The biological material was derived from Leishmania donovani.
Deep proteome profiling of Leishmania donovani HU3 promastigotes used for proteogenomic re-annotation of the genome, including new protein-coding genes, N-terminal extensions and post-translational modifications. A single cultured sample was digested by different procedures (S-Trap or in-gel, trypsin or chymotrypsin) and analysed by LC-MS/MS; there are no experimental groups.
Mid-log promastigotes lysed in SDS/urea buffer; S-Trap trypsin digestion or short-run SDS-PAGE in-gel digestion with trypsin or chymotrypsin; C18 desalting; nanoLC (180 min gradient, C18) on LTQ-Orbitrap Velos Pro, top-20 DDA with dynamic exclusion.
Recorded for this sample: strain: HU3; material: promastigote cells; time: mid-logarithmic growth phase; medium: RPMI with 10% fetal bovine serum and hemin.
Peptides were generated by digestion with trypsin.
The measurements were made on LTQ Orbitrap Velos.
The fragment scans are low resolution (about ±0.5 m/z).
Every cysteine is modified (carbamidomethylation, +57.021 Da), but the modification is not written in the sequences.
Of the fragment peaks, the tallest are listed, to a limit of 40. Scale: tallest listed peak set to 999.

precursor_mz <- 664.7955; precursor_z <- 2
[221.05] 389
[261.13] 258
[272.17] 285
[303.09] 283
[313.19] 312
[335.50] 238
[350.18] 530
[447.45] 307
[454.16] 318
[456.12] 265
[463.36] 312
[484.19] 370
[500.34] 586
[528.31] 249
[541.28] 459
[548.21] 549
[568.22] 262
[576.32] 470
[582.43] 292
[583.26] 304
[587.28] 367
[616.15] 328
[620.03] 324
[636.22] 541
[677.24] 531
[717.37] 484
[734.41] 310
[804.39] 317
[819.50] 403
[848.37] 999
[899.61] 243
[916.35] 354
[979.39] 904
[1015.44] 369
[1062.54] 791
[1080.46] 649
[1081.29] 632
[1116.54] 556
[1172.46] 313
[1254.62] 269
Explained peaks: 261.13 = y2 +NK, 576.32 = y5 +EGE, 677.24 = y6 +T, 734.41 = y7 +G, 848.37 = y8 +N, 979.39 = y9 +M, 1080.46 = y10 +T, 350.18 = b3 +TFT, 221.05 = a2
Candidate peptides: {"TFTMNGTEGENK": "almost certain"}
PTMs: none
Mass error: +3.8 ppm
Backbone bonds with an ion: 7 of 11
Measured neutral mass: 1327.576 Da